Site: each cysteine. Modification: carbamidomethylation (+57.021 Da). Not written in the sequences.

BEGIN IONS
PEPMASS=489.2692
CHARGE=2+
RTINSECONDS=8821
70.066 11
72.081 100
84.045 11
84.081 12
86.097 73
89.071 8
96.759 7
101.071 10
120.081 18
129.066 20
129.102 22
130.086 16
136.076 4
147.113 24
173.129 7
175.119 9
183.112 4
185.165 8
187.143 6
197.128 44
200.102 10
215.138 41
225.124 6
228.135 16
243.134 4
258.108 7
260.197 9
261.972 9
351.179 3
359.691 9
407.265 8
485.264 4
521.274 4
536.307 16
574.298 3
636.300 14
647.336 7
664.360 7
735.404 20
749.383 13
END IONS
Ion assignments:
mz,ion
147.113,y1+ +K
260.197,y2+ +L
407.265,y3+ +F
536.307,y4+ +E
664.360,y5+ +Q
735.404,y6+ +A
243.134,b2+ +EI
129.102,y1-H2O+
130.086,y1-NH3+
647.336,y5-NH3+
359.691,y6-NH3++
225.124,b2-H2O+
215.138,a2+
200.102,int. AQ
258.108,int. QE
84.045,E-H2O immonium
84.081,K-NH3 immonium
86.097,L/I immonium
101.071,Q immonium
120.081,F immonium
Top candidate: EIAQEFLK
ID confidence: 0.99
Not ruled out: none
Modifications: none | Theoretical neutral mass: 976.5229 Da | Precursor mass error: +0.9 ppm | Bonds covered: 6 of 7 | Order not fixed by the main ion series: E1-I2

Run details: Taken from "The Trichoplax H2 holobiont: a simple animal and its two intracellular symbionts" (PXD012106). Species sampled: Trichoplax sp. H2. The sample: material: whole animals. Enzymatic digestion was performed using trypsin. Tandem mass spectra were obtained on Q Exactive by means of HCD fragmentation.